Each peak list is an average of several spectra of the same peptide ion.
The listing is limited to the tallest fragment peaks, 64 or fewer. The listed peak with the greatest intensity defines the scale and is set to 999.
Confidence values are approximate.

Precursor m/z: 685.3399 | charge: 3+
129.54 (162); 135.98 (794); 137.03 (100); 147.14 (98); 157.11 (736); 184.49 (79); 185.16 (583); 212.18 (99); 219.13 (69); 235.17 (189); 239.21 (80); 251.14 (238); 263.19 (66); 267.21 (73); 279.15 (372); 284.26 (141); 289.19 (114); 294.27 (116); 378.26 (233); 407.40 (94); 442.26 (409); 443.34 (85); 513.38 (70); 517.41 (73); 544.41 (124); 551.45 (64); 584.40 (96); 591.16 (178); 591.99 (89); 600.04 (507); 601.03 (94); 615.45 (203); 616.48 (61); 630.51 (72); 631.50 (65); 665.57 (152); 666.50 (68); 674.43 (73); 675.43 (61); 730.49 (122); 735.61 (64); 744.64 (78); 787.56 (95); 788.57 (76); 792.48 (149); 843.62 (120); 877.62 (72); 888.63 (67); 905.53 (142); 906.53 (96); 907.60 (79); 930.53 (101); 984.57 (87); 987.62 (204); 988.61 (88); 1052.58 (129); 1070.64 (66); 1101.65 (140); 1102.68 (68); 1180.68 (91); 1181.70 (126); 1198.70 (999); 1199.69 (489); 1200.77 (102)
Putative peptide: ALVYDYMPNGSLDAHLFK (prob. 99%)
Modified residues: none; Elemental formula: C95H140N22O27S; Monoisotopic mass: 2052.9979 Da
What each peak is:
y11	1198.70
Imm-Y	135.98
a2	157.11
b2	185.16
y11(2+)	600.04
y11+i	1199.69
y9	987.62
y5	615.45
y15(3+) or y11-H2O(2+)	591.16
y12(2+)	665.57
b3	284.26
y10	1101.65
y11-NH3	1181.70
y4	544.41
y6	730.49
y7	843.62
y2	294.27
y8	930.53
y1	147.14
y3	407.40
y11-H2O	1180.68
y9+i	988.61
y10+i	1102.68
y10(2+)	551.45
y5+i	616.48

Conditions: The origin of the sample is Zea mays. Fragmented by HCD. Fragment tolerance: 0.5 m/z.